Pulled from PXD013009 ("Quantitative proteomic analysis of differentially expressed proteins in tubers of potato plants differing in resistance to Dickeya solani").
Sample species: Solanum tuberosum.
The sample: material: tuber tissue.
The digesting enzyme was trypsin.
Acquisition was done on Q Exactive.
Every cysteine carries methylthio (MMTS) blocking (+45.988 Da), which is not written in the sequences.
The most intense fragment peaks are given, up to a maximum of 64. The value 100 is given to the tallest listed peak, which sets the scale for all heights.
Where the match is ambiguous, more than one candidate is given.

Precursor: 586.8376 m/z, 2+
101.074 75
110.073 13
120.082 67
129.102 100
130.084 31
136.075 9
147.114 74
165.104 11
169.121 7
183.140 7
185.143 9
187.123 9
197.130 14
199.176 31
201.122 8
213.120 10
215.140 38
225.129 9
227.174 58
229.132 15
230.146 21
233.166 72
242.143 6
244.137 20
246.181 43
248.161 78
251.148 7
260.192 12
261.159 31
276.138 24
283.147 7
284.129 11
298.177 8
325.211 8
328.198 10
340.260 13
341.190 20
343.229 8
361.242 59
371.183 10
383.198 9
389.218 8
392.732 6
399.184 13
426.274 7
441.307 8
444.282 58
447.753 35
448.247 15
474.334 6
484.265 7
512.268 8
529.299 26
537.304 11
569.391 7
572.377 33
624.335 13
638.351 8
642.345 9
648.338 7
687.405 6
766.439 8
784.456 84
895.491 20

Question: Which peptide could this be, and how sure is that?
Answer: LFQPDKPVTK, probability 99%

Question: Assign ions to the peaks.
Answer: 147.114: y1; 248.161: y2; 444.282: y4; 572.377: y5; 687.405: y6; 784.456: y7; 392.732: y7²⁺; 261.159: b2; 389.218: b3; 129.102: y1-H2O; 130.084: y1-NH3; 426.274: y4-H2O; 766.439: y7-H2O; 895.491: y8-NH3; 447.753: y8-H2O²⁺; 448.247: y8-NH3²⁺; 233.166: a2; 197.130: internal PV; 201.122: internal VT; 298.177: internal PVT; 537.304: internal PDKPV; 638.351: internal PDKPVT; 120.082: Imm-F

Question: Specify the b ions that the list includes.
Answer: b2 and b3.

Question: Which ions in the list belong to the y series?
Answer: y1, y2, y4, y5, y6 and y7.

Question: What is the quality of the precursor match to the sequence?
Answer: Calculated m/z 586.8373 implies an error of +0.5 ppm.